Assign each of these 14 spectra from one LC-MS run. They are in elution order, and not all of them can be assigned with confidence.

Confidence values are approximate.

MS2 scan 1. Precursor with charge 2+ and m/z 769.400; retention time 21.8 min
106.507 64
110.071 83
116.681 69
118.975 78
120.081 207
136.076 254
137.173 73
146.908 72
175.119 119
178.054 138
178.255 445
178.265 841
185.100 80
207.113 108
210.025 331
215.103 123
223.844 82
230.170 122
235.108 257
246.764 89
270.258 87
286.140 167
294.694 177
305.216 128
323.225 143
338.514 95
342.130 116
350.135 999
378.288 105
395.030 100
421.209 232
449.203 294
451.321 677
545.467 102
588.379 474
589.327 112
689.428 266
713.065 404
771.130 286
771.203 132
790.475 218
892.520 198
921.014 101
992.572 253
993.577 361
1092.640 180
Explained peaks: nothing assigned
Interpretation: not identified

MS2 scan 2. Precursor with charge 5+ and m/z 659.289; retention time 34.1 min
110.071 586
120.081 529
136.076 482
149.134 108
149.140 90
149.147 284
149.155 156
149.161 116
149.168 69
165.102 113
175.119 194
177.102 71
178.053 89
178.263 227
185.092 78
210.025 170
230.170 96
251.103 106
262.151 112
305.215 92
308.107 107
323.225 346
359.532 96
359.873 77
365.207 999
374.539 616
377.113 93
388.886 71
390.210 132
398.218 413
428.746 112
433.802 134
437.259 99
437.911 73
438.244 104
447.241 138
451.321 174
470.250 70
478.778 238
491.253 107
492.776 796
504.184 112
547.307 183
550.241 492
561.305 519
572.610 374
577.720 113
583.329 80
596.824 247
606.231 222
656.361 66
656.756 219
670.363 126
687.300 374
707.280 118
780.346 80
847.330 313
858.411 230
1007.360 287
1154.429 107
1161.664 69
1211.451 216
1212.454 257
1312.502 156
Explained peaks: nothing assigned
Interpretation: unassigned

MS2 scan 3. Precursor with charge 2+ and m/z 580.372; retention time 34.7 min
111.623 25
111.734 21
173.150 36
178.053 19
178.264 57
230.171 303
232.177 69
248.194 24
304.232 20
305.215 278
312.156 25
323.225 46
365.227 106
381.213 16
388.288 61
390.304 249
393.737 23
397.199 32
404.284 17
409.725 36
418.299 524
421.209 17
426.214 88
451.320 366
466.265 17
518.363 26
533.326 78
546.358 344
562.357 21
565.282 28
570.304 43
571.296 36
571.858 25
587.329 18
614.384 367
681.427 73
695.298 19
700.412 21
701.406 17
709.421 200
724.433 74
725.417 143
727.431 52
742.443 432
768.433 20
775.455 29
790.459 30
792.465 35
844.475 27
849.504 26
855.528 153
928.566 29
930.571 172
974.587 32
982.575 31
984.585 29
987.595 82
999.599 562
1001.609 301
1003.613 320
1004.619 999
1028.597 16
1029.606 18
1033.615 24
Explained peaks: nothing assigned
Interpretation: unidentified

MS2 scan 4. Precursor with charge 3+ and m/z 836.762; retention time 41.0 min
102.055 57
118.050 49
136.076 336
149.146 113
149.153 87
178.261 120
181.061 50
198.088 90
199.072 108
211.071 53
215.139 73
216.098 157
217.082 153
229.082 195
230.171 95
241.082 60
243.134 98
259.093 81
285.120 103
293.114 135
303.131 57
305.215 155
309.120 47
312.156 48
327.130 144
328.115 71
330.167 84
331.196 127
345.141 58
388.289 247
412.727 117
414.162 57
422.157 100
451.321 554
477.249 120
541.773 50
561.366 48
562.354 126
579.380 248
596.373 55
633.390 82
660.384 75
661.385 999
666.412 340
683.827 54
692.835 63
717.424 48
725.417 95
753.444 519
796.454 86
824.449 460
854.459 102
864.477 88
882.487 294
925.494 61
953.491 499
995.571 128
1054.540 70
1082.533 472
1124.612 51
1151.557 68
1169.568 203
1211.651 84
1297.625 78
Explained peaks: nothing assigned
Interpretation: unidentified

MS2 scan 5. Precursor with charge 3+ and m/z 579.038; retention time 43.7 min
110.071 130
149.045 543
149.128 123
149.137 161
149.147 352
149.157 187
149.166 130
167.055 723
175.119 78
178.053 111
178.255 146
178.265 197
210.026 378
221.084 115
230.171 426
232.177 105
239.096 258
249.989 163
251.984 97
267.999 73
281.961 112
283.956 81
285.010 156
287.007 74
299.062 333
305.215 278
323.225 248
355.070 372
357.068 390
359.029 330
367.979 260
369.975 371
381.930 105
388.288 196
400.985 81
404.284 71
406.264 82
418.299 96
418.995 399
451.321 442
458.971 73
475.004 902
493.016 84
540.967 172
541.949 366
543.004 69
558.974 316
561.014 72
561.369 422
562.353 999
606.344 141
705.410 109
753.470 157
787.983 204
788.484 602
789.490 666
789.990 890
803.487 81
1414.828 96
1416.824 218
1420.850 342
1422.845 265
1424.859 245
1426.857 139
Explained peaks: nothing assigned
Interpretation: unknown

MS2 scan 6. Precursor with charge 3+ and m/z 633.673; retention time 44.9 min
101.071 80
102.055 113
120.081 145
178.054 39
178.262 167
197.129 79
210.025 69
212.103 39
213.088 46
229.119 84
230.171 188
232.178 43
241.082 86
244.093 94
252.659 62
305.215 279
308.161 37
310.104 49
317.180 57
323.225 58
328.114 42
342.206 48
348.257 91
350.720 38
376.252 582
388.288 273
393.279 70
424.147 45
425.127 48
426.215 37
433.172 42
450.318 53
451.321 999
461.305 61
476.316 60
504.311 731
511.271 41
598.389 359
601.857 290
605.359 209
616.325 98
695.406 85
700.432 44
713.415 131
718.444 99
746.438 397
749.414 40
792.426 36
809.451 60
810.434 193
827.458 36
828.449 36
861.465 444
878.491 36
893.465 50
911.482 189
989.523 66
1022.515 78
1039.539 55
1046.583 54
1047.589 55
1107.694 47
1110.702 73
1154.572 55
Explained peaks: nothing assigned
Interpretation: not identified

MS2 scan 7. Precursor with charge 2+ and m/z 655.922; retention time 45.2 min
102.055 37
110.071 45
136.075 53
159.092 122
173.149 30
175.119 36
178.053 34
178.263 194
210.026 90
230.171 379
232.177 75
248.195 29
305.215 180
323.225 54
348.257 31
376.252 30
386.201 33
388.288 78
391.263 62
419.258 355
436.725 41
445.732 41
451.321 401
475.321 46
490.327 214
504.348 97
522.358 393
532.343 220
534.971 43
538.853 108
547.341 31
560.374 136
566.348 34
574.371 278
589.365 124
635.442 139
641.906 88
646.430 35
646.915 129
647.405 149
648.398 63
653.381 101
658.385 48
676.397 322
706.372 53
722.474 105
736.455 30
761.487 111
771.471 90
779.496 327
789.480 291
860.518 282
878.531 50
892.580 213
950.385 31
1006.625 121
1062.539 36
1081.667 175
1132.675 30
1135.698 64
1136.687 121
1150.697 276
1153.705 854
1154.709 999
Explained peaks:
y1: 451.32
y2: 522.36
y3: 635.44
y4: 722.47
y5: 779.50
y6: 892.58
b1: 419.26
b2: 532.34
b3: 589.37
b4: 676.40
b5: 789.48
b6: 860.52
y5-H2O: 761.49
b4-H2O: 658.39
b5-H2O: 771.47
a1: 391.26
a2: 504.35
a4: 648.40
precursor-H2O²⁺: 646.92
precursor-NH3²⁺: 647.41
whole tag: 305.22
Interpretation: [TMTpro]-NLGSIAK[TMTpro]
Conf.: 95%

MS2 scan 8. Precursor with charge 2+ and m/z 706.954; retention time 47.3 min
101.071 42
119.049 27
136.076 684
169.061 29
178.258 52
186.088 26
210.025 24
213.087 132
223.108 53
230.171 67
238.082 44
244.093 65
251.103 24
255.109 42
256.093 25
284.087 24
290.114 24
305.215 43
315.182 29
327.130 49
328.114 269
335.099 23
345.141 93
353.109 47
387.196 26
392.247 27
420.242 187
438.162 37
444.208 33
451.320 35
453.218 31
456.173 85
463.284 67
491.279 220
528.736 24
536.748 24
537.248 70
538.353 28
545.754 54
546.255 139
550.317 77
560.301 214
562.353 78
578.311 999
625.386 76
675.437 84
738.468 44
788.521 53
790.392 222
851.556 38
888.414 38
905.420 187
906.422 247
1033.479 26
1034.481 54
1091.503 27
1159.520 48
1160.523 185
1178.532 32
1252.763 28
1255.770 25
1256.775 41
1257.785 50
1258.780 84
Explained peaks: nothing assigned
Interpretation: unassigned

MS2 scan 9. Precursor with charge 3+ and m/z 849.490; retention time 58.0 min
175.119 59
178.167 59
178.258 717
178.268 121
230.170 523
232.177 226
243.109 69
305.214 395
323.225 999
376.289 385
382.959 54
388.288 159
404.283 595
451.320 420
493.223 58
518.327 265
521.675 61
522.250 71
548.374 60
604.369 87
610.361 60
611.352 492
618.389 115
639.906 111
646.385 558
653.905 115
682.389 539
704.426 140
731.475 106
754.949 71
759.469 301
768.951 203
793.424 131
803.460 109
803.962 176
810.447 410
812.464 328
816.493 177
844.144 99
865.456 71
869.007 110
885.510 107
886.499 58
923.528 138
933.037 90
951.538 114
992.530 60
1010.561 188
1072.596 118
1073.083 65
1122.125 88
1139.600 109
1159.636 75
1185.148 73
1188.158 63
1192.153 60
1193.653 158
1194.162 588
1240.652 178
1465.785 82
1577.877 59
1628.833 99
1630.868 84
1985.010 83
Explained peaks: nothing assigned
Interpretation: unidentified

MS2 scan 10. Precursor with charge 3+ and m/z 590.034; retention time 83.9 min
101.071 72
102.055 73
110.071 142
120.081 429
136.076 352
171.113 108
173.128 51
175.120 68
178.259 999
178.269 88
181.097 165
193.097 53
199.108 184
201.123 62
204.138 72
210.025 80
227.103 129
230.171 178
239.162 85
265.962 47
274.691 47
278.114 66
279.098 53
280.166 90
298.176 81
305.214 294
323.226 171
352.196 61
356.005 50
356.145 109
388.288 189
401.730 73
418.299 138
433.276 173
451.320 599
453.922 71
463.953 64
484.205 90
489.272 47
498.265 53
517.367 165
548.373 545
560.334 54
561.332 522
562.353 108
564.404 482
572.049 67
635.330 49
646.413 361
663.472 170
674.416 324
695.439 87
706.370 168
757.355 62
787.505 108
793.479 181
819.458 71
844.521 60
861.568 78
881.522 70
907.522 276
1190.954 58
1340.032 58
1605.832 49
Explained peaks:
y1: 451.32
y2: 564.40
y3: 663.47
y5: 861.57
b1: 418.30
b2: 517.37
b3: 646.41
b4: 793.48
b5: 907.52
int(PTV-H2O): 280.17
int(PTV): 298.18
imm(E): 102.06
imm(F): 120.08
whole tag: 305.21
Interpretation: [TMTpro]-IVEFNPTVLK[TMTpro]
Conf.: 98%

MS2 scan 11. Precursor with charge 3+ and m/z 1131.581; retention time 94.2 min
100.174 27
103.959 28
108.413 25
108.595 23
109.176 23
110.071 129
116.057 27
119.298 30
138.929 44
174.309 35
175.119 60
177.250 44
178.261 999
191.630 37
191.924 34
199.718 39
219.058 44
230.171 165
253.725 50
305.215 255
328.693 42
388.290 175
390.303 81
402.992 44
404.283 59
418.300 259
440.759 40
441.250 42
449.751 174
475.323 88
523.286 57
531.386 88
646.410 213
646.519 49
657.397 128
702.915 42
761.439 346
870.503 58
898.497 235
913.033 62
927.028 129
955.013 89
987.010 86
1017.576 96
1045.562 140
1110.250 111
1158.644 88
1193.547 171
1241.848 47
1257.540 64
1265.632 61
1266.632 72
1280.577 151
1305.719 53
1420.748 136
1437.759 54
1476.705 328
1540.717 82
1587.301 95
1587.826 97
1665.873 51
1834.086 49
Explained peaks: nothing assigned
Interpretation: unassigned

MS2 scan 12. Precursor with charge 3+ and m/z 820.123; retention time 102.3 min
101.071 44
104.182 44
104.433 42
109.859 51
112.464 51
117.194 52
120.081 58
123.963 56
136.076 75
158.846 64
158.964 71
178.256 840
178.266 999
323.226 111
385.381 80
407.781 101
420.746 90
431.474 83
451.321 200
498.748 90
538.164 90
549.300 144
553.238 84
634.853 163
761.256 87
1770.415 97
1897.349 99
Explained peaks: nothing assigned
Interpretation: no confident match

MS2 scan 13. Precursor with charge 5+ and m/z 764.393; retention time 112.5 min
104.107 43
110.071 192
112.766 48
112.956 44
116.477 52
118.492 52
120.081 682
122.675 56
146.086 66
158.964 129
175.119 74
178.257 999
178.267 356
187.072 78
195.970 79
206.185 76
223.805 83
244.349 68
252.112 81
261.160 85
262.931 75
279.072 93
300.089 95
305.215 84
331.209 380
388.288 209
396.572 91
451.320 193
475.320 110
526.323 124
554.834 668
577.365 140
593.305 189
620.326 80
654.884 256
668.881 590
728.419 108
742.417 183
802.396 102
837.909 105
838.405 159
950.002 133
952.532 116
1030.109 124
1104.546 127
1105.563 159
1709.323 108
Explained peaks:
y1: 175.12
y3: 331.21
y5: 593.31
y13²⁺: 802.40
y14²⁺: 837.91
b4²⁺: 526.32
b5²⁺: 554.83
b7²⁺: 668.88
b8²⁺: 742.42
int(DA): 187.07
int(FL): 261.16
imm(H): 110.07
imm(F): 120.08
whole tag: 305.22
y14²⁺ iso1: 838.41
Interpretation: [TMTpro]-EK[TMTpro]GQGPMFLDADFVAFTNHFNHIFDGVR
Conf.: 90%

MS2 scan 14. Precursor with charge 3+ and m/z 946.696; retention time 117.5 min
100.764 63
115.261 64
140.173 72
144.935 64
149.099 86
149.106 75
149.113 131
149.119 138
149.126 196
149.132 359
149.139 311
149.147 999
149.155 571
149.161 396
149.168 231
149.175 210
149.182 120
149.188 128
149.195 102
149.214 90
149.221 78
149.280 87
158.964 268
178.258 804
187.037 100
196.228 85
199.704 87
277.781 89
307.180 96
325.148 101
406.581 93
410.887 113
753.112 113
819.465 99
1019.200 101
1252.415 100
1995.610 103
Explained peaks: nothing assigned
Interpretation: no confident match

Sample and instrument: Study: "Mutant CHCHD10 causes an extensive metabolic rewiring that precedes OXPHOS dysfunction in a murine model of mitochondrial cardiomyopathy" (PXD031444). The sample was sourced from Mus musculus. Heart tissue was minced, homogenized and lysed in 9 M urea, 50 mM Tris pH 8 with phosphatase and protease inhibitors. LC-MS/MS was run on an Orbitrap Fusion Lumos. Conditions of this sample: material: heart. Digest: trypsin. Precursors were fragmented using HCD; instrument: Orbitrap Fusion Lumos.